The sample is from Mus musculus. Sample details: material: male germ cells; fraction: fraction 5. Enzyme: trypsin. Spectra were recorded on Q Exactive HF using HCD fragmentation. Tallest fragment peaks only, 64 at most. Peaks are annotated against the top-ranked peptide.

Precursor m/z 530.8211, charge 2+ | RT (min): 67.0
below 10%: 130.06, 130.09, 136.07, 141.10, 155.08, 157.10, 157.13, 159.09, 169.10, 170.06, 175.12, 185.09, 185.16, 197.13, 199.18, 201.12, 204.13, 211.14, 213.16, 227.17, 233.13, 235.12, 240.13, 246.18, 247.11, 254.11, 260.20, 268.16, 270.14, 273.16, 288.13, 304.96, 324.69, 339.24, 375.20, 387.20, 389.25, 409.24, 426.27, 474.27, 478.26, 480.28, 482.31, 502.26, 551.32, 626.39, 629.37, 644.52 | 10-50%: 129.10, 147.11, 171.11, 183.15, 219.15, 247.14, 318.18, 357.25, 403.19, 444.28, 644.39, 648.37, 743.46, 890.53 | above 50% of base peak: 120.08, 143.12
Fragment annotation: y1 = 147.11, y2 = 260.20, y3 = 357.25, y4 = 444.28, y6 = 644.39, y7 = 743.46, y8 = 890.53, b2 = 171.11, b3 = 318.18, y1-H2O = 129.10, y1-NH3 = 130.09, y3-H2O = 339.24, y4-H2O = 426.27, y6-H2O = 626.39, a2 = 143.12, SP-CO internal = 157.10, PL-CO internal = 183.15, SP internal = 185.09, VL-CO internal = 185.16, LS internal = 201.12, PL internal = 211.14, VL internal = 213.16, VF-CO internal = 219.15, VF internal = 247.14, immonium F = 120.08
Best match: AVFVLSSPLK
Confidence: 99%
Mods: none | Bond coverage: 7 of 9 | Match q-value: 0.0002 | Species: Mus musculus | Precursor neutral mass: 1059.628 Da